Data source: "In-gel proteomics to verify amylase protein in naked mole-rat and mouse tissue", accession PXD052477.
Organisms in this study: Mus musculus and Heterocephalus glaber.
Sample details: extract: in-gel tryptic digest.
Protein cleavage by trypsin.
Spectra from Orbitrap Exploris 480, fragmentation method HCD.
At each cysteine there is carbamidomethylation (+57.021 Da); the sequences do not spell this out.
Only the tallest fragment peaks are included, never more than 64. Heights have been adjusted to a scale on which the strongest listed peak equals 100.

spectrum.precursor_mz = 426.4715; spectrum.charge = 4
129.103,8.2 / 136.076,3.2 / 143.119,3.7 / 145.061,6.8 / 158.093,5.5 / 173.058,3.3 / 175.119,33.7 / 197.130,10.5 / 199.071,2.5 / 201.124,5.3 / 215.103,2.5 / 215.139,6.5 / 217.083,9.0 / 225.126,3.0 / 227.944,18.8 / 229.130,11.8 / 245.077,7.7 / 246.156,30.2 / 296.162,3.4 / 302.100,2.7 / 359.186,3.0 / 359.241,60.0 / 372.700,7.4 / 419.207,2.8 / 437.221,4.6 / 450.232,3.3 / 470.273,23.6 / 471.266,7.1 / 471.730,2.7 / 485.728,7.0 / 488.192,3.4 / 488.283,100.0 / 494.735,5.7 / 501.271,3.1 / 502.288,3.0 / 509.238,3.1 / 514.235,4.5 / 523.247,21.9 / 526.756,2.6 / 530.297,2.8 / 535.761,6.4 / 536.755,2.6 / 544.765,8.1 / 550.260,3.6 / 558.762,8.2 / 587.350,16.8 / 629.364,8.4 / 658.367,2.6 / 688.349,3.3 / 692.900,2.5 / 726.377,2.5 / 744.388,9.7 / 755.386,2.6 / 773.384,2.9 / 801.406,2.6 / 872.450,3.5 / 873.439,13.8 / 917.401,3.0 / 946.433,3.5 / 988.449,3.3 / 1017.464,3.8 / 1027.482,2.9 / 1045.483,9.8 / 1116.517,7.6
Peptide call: KGKSEVDEN(+0.98)GAVEIAR (0.99)
Molecular formula: C70H119N21O28
Error: +2.1 ppm
Protein's organism: Heterocephalus glaber
Peak assignments:
| m/z | ion |
|---|---|
| 175.119 | y1 |
| 246.156 | y2 |
| 359.241 | y3 |
| 488.283 | y4 |
| 587.350 | y5 |
| 530.297 | b5 |
| 629.364 | b6 |
| 744.388 | b7 |
| 372.700 | b7^2 |
| 873.439 | b8 |
| 437.221 | b8^2 |
| 988.449 | b9 |
| 494.735 | b9^2 |
| 1045.483 | b10 |
| 523.247 | b10^2 |
| 1116.517 | b11 |
| 558.762 | b11^2 |
| 158.093 | y1-NH3 |
| 229.130 | y2-NH3 |
| 470.273 | y4-H2O |
| 471.730 | y9-NH3^2 |
| 726.377 | b7-H2O |
| 485.728 | b9-H2O^2 |
| 1027.482 | b10-H2O |
| 514.235 | b10-H2O^2 |
| 145.061 | int. N(+0.98)G-CO |
| 173.058 | int. N(+0.98)G |
| 199.071 | int. SE-H2O |
| 215.103 | int. VD |
| 217.083 | int. SE |
| 245.077 | int. DE |
| 302.100 | int. EN(+0.98)G |